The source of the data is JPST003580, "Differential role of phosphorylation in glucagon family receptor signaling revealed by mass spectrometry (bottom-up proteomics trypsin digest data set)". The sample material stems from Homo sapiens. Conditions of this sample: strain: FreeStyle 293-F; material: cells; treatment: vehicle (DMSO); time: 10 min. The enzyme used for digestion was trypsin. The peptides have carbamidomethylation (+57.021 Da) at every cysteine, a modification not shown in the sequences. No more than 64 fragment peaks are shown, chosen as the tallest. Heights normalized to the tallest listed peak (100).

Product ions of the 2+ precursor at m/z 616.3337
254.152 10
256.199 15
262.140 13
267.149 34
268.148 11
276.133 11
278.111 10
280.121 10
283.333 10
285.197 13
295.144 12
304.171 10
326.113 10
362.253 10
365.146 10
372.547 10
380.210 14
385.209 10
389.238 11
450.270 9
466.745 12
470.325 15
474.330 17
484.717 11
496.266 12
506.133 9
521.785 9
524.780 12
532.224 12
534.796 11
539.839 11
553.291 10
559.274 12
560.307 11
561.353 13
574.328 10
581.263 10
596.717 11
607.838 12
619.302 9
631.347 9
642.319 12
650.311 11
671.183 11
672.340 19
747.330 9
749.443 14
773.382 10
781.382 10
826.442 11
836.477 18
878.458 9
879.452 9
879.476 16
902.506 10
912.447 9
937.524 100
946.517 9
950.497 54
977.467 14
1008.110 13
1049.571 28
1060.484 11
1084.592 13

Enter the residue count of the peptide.
11 residues long.

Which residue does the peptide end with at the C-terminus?
Lysine, i.e. K.

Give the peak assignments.
y4 at 474.330 | y7 +STS at 749.443 | y8 +S at 836.477 | y9 +T at 937.524 | y10 +F at 1084.592 | b2 +FF at 295.144 | a2 at 267.149

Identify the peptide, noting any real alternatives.
FFTSSTSLTLK
Conf.: almost certain